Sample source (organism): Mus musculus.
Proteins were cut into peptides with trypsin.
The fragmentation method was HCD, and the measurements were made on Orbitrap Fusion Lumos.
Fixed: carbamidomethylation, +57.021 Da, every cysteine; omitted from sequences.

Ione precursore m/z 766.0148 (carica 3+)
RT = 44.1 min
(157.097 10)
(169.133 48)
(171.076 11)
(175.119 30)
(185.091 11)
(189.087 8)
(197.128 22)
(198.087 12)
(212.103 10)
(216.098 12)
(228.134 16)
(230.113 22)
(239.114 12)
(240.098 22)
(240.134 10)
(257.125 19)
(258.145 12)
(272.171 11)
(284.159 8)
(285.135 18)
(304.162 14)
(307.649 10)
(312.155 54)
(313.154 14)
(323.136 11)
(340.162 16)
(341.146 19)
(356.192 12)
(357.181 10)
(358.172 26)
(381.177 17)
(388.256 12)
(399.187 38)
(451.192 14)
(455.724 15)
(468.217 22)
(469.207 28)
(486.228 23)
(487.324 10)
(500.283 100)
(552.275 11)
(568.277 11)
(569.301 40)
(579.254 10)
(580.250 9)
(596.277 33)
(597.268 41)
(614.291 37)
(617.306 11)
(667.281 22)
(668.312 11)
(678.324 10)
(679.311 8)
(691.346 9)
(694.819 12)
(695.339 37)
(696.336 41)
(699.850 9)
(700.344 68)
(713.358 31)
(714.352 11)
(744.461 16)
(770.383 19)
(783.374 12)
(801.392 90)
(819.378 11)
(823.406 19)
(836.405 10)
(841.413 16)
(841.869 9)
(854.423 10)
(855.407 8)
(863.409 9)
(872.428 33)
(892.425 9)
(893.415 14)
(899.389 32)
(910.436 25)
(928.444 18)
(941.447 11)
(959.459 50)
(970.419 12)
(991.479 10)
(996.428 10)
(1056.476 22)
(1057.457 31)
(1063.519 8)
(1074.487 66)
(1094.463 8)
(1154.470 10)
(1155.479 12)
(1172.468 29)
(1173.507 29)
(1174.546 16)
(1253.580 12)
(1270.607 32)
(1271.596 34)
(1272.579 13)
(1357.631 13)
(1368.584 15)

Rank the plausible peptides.
#1 QQTQQVQSPVDSATMS[Phospho]PVER - 99%

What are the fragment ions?
157.097,internal SP-CO
169.133,internal PV-CO
175.119,y1
185.091,internal SP
197.128,internal PV
198.087,internal QS-H2O
212.103,internal QT-H2O
216.098,internal QS
228.134,internal QV
230.113,internal QT
239.114,b2-H2O
240.098,b2-NH3
257.125,b2
284.159,internal SPV
304.162,y2
312.155,internal PVD
340.162,b3-H2O
341.146,b3-NH3
356.192,internal QQV
358.172,b3
399.187,internal SPVD
468.217,b4-H2O
469.207,b4-NH3
486.228,b4
500.283,y4
569.301,y5-H3PO4
596.277,b5-H2O
597.268,b5-NH3
614.291,b5
667.281,y5
695.339,b6-H2O
696.336,b6-NH3
700.344,y6-H3PO4
713.358,b6
801.392,y7-H3PO4
823.406,b7-H2O
841.413,b7
841.869,y15 2+
872.428,y8-H3PO4
910.436,b8-H2O
928.444,b8
959.459,y9-H3PO4
970.419,y8
1074.487,y10-H3PO4
1154.470,y10-H2O
1155.479,y10-H2O isotope
1172.468,y10
1270.607,y12-H3PO4
1357.631,y13-H3PO4
1368.584,y12

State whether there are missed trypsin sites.
The peptide contains none.

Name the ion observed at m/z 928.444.
Ion: b8. m/z: 928.444. Corresponds to the first 8 residues (QQTQQVQS), charge 1+.